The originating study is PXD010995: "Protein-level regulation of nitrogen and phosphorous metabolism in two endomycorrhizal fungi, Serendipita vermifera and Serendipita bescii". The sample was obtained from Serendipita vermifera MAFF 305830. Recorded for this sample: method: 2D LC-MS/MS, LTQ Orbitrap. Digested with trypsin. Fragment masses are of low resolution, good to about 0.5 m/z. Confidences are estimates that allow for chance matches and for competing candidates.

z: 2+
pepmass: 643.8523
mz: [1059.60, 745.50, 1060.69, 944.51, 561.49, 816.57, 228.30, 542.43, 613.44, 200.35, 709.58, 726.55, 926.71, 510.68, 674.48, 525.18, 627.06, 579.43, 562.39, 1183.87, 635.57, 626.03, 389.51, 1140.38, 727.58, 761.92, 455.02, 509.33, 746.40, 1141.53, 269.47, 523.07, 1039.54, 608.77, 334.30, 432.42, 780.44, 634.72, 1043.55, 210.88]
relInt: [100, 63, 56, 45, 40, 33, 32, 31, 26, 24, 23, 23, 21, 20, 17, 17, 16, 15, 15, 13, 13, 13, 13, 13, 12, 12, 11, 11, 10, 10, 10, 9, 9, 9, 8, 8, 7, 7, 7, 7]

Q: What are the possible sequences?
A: NLDQAAIEALTK
Estimated probability: 99%

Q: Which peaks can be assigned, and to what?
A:
m/z 200.35: a_2+
m/z 228.30: b_2+
m/z 432.42: y_4+
m/z 525.18: b_5-NH3+
m/z 542.43: b_5+
m/z 561.49: y_5+
m/z 562.39: y_5+ M+1
m/z 613.44: b_6+
m/z 634.72: p-H2O++
m/z 674.48: y_6+
m/z 709.58: b_7-NH3+
m/z 726.55: b_7+
m/z 727.58: b_7+ M+1
m/z 745.50: y_7+
m/z 746.40: y_7+ M+1
m/z 816.57: y_8+
m/z 926.71: b_9+ or y_9-H2O+
m/z 944.51: y_9+
m/z 1039.54: b_10+
m/z 1059.60: y_10+
m/z 1060.69: y_10+ M+1